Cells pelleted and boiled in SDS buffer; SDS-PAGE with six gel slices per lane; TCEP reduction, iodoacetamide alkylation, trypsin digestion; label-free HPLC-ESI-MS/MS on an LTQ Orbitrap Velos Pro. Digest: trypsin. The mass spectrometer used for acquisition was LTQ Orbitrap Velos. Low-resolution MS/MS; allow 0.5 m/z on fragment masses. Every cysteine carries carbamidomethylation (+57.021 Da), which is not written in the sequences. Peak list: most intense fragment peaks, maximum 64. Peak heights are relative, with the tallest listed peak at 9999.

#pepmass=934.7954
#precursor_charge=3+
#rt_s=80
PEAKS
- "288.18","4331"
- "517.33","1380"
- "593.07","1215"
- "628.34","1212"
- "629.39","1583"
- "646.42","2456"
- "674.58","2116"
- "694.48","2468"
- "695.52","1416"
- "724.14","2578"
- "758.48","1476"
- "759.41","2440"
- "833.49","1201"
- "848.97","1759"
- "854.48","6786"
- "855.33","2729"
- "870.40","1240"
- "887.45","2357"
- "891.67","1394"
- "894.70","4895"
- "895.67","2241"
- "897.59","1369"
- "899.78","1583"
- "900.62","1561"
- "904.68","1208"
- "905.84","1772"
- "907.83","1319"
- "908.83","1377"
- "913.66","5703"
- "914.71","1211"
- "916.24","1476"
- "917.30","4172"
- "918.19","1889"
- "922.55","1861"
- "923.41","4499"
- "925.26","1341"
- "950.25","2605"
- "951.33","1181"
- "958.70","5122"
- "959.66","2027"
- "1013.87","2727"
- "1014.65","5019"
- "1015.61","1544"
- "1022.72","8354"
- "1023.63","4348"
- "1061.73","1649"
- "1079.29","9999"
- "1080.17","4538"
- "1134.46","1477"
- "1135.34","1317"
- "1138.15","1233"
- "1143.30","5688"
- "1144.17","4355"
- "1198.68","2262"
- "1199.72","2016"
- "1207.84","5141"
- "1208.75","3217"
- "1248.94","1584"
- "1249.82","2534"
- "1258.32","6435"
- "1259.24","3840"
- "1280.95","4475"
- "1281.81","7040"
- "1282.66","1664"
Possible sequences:
1. LQM[Oxidation]QQ[Deamidated]LQQNNIVYFDLDKYDIR (0.50)
2. LQM[Oxidation]Q[Deamidated]QLQQNNIVYFDLDKYDIR (0.30)
3. LQM[Oxidation]QQLQ[Deamidated]QNNIVYFDLDKYDIR (0.10)
4. LQ[Deamidated]M[Oxidation]QQLQQNNIVYFDLDKYDIR (0.05)
The doubt is over which residue is modified.
Observed mass: 2801.364 Da
Matched peaks for the first candidate: 288.18: y2 | 694.48: y5 | 922.55: y7 | 593.07: y9++ | 674.58: y10++ | 724.14: y11++ | 894.70: y14++ | 958.70: y15++ | 1022.72: y16++ | 1079.29: y17++ | 1143.30: y18++ | 1207.84: y19++ | 1280.95: y20++ | 854.48: y20+++ | 517.33: b4 | 646.42: b5 | 759.41: b6 | 887.45: b7 | 1258.32: b20++ | 628.34: b5-H2O | 870.40: b7-NH3 | 695.52: y5 isotope